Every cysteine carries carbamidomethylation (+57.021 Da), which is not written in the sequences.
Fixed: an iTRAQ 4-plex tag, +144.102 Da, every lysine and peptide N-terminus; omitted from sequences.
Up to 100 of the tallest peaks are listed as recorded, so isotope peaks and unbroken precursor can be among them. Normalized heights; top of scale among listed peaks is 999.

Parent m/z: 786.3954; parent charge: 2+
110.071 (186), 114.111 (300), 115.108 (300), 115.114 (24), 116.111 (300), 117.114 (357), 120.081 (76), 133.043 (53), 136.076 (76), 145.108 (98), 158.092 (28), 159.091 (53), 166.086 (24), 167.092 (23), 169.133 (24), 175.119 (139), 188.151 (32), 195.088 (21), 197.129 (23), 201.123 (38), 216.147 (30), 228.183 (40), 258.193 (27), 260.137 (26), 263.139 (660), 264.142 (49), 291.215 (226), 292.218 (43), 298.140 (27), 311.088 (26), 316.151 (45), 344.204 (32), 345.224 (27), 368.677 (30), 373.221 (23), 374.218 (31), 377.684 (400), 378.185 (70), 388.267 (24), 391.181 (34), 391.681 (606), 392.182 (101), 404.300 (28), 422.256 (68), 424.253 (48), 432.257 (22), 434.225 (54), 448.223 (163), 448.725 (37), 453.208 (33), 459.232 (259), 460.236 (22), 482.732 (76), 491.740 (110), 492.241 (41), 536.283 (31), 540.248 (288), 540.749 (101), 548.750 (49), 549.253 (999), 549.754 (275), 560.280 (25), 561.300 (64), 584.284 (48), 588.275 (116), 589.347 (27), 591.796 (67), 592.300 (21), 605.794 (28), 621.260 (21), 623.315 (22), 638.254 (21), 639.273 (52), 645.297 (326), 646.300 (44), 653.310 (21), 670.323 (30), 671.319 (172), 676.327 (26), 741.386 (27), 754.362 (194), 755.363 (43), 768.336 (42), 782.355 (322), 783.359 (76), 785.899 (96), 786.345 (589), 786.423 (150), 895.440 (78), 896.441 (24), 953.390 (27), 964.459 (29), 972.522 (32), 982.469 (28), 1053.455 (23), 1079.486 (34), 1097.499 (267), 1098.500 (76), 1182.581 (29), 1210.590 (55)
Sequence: AQDEGHLSDIVPF [99%]
PTMs: only the fixed ones
Bond coverage: 12 of 12
Source protein: Trifunctional enzyme subunit beta, mitochondrial (Hadhb, Q99JY0)
Organism: Mus musculus
Precursor neutral mass: 1570.776 Da
Termini: one end was not made by the enzyme
Order not fixed by the main ion series: none
Identified fragments:
- imm(H), 110.07
- tag reporter, 114.11
- tag reporter, 115.11
- tag reporter, 115.11
- tag reporter, 116.11
- tag reporter, 117.11
- imm(F), 120.08
- tag ion, 145.11
- y1, 166.09
- int. GH-CO, 167.09
- int. VP-CO, 169.13
- a1, 188.15
- int. GH, 195.09
- int. VP, 197.13
- int. LS, 201.12
- b1, 216.15
- y2, 263.14
- y2 M+1, 264.14
- int. LSD-H2O, 298.14
- int. LSD, 316.15
- b2, 344.20
- b6^2, 391.68
- b6^2 M+1, 392.18
- b7^2, 448.22
- b7^2 M+1, 448.73
- int. HLSD, 453.21
- b3, 459.23
- b3 M+1, 460.24
- b8-H2O^2, 482.73
- b8^2, 491.74
- b8^2 M+1, 492.24
- b9-H2O^2, 540.25
- b9-H2O^2 M+1, 540.75
- b9^2, 549.25
- b9^2 M+1, 549.75
- a4, 560.28
- b4, 588.28
- b10^2, 605.79
- b5, 645.30
- b5 M+1, 646.30
- a6, 754.36
- a6 M+1, 755.36
- b6, 782.36
- b6 M+1, 783.36
- b7, 895.44
- b7 M+1, 896.44
- b8-H2O, 964.46
- b8, 982.47
- b9-H2O, 1079.49
- b9, 1097.50
- b9 M+1, 1098.50
- a10, 1182.58
- b10, 1210.59

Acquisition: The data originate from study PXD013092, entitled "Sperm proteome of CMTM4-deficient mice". The biological source of the sample is Mus musculus. Sample conditions: material: sperm; itraq mix: Cmtm4 knockout and wild type. Digestion enzyme: trypsin. Measured on Q Exactive.